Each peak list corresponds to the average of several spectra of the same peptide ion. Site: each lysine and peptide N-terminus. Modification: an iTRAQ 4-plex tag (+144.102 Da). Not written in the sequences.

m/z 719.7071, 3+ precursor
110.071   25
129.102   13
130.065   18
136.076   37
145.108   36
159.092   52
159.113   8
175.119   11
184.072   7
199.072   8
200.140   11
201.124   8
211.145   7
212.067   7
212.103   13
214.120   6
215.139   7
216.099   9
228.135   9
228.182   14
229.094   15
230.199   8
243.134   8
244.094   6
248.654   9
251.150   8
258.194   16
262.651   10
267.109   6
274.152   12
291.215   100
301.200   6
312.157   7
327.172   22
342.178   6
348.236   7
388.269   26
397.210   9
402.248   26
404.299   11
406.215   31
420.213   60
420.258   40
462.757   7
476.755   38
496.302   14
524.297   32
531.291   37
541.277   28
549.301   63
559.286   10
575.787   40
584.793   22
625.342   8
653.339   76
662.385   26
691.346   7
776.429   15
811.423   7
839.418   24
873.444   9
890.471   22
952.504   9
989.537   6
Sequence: EIHEWLESVNNIEEK - 99%
Modified residues: only the fixed ones; Calculated mass: 2156.0993 Da; Cleavages seen: 13 of 14
Marked peaks:
- H immonium, 110.07
- tag ion, 145.11
- W immonium, 159.09
- internal NI-CO, 200.14
- internal VN, 214.12
- internal LE-CO, 215.14
- internal NI, 228.14
- internal NN, 229.09
- internal LE, 243.13
- internal IH, 251.15
- b3 2+, 262.65
- internal HE, 267.11
- b1, 274.15
- y1, 291.22
- b4 2+, 327.17
- internal NNI, 342.18
- y2-H2O, 402.25
- b5 2+, 420.21
- y2, 420.26
- b6 2+, 476.76
- a3, 496.30
- b3, 524.30
- y3-H2O, 531.29
- b7 2+, 541.28
- y3, 549.30
- b8-H2O 2+, 575.79
- b8 2+, 584.79
- a4, 625.34
- b4, 653.34
- y4, 662.39
- b10 2+, 691.35
- y5, 776.43
- a5, 811.42
- b5, 839.42
- y6-NH3, 873.44
- y6, 890.47
- b6, 952.50
- y7, 989.54

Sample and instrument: Sampled organism(s): Plasmodium falciparum. Fragmentation used: HCD.